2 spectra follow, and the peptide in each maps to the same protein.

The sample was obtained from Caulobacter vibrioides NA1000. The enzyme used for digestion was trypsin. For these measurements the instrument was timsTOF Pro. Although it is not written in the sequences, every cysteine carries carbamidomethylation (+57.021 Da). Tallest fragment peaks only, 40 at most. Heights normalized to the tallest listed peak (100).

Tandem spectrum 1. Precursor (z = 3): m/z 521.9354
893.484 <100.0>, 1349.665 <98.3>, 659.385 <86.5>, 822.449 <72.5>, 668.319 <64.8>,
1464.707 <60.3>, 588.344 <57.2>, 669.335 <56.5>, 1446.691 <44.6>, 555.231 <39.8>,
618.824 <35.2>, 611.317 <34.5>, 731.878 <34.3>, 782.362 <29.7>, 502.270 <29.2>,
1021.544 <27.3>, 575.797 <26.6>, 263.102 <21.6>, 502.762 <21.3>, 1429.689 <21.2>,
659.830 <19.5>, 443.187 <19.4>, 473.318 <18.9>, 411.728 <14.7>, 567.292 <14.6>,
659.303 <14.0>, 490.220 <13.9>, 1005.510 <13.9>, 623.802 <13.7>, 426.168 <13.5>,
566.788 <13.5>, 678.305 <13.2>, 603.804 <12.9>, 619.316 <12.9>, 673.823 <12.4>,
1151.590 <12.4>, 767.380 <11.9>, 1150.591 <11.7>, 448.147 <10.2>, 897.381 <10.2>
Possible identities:
1. VENAEQAYADAVKR (confidence 90%)
Fragment assignments: {"y4": 473.32, "y5": 588.34, "y6": 659.39, "y7": 822.45, "y7++": 411.73, "y8": 893.48, "y9": 1021.54, "y10": 1150.59, "y10++": 575.80, "y11++": 611.32, "y13": 1464.71, "y9-H2O++": 502.27, "y9-NH3++": 502.76, "y10-H2O++": 566.79, "y12-NH3++": 659.83, "y13-H2O": 1446.69, "internal-NAEQ": 443.19, "y10-H2O++ isotope": 567.29, "y10 isotope": 1151.59}

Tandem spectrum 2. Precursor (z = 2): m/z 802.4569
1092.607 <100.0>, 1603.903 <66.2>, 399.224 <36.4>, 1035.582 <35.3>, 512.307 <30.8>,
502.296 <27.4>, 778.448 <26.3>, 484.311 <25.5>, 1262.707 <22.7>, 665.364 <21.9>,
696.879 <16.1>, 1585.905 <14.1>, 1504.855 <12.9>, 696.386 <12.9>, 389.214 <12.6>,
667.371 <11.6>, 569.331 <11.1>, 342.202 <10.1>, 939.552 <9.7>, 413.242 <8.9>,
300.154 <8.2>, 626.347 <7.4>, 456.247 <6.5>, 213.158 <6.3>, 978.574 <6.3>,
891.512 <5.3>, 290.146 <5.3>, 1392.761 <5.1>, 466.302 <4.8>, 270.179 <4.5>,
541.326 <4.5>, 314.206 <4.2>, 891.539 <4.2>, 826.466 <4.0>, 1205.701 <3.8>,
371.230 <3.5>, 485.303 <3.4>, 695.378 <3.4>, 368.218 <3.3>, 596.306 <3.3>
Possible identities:
1. VLEGIGGSLLYLVDR (confidence 99%)
Fragment assignments: {"y2": 290.15, "y3": 389.21, "y4": 502.30, "y5": 665.36, "y6": 778.45, "y7": 891.54, "y8": 978.57, "y9": 1035.58, "y10": 1092.61, "y11": 1205.70, "y12": 1262.71, "y13++": 696.39, "y14": 1504.86, "b2": 213.16, "b3": 342.20, "b4": 399.22, "b5": 512.31, "b6": 569.33, "b7": 626.35, "b9": 826.47, "b10": 939.55, "b8-H2O": 695.38, "a3": 314.21, "a4": 371.23, "a5": 484.31, "prec": 1603.90, "internal-LEG": 300.15, "internal-LEGI": 413.24}

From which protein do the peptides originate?
4-hydroxyphenylpyruvate dioxygenase (CCNA_02616, A0A0H3CB33).

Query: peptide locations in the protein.
VENAEQAYADAVKR (86-99), VLEGIGGSLLYLVDR (117-131).

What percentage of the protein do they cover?
They cover 8% of the protein, 29 of its 357 residues.